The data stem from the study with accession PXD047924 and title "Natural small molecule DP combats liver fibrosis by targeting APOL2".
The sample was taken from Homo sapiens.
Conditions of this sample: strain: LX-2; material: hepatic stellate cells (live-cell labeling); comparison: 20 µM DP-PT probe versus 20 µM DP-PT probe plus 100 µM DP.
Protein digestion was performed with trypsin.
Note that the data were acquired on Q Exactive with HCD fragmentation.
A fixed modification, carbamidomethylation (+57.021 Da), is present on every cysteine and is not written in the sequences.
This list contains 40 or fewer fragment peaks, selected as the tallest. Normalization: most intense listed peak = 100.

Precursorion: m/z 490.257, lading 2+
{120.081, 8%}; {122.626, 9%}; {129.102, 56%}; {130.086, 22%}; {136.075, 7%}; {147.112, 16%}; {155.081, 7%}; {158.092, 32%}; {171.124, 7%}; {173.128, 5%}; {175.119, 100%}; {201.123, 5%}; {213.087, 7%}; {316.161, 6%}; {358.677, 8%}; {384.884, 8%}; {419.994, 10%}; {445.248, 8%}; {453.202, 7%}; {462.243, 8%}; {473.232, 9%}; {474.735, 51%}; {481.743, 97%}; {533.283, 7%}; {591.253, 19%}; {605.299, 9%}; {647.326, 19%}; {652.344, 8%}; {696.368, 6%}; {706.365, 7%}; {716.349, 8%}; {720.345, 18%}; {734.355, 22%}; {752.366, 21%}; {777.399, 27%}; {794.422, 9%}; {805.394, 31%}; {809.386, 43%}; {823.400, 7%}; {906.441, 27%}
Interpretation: R[+14.0157]GFSANSAR [highly likely, 90%]
Modifications: methylation on R1
Formula: C40H66N16O13
Explained intensity: 58%
Observed mass: 978.499 Da
What each peak is:
- y1, 175.119
- p-NH3++, 481.743
- y8, 809.386
- y1-NH3, 158.092
- b8, 805.394
- a8, 777.399
- b7, 734.355
- y7, 752.366
- b6, 647.326
- y6, 605.299
- b7-H2O, 716.349
- b7-H2O++, 358.677
- b4, 462.243
- immonium F, 120.081
- b5, 533.283
- a7, 706.365
- y3-NH3, 316.161